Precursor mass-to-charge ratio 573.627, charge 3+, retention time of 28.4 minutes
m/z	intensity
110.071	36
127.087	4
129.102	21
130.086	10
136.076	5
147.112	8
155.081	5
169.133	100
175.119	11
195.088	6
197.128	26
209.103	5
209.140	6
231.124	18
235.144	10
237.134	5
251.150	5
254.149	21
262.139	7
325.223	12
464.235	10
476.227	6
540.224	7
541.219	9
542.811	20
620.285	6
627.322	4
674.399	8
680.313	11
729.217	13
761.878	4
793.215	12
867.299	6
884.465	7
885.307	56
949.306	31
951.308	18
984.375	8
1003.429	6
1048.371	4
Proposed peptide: PVGLLHVDAHTDTTDK
How sure: 0.99
Modified residues: none | Molecular formula: C74H119N21O26 | Calculated mass: 1717.8635 Da | Intensity explained: 50% | Bonds covered: 8 of 15 | Organism: Homo sapiens
Fragment matches: 147.112 (y1), 262.139 (y2), 464.235 (y4), 680.313 (y6), 1003.429 (y9), 620.285 (y11++), 761.878 (y14++), 197.128 (b2), 254.149 (b3), 129.102 (y1-H2O), 130.086 (y1-NH3), 169.133 (a2), 209.103 (internal-AH), 209.140 (internal-HV-CO), 237.134 (internal-HV), 251.150 (internal-LH), 110.071 (Imm-H)

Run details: This sample is of Homo sapiens origin. Fragmentation by HCD.